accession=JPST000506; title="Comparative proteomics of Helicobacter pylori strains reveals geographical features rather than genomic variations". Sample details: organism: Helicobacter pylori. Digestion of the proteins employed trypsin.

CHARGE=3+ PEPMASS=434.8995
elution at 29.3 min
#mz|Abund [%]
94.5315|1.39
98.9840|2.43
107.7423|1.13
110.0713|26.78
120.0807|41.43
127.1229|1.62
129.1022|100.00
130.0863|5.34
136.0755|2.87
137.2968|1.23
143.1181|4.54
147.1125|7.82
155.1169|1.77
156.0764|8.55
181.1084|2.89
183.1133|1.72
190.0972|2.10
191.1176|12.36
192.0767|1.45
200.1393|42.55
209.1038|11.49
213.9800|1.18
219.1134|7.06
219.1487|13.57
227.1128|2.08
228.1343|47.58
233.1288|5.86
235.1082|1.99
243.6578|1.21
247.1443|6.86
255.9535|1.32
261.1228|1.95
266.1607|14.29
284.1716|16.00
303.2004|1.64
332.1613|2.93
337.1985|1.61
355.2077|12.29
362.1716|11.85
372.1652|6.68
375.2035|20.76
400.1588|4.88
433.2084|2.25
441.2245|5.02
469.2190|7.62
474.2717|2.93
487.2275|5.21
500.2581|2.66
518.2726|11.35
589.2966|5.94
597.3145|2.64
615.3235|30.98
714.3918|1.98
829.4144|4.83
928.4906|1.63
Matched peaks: 147.1125 is y1; 284.1716 is y2; 355.2077 is y3; 518.2726 is y4; 615.3235 is y5; 714.3918 is y6; 829.4144 is y7; 928.4906 is y8; 228.1343 is b2; 375.2035 is b3; 474.2717 is b4; 589.2966 is b5; 130.0863 is y1-NH3; 266.1607 is y2-H2O; 337.1985 is y3-H2O; 500.2581 is y4-H2O; 129.1022 is a1; 200.1393 is a2; 181.1084 is int(AH-CO); 191.1176 is int(AF-CO); 209.1038 is int(AH); 219.1134 is int(AF); 219.1487 is int(FV-CO); 233.1288 is int(PY-CO); 235.1082 is int(YA); 247.1443 is int(FV); 261.1228 is int(PY); 332.1613 is int(PYA); 362.1716 is int(FVD); 372.1652 is int(YAH); 433.2084 is int(AFVD); 469.2190 is int(PYAH); 110.0713 is imm H; 120.0807 is imm F; 136.0755 is imm Y
Best candidate: [+57.0215]-VAFVDVPYAHK (confidence 75%)
Measured neutral mass: 1301.677 Da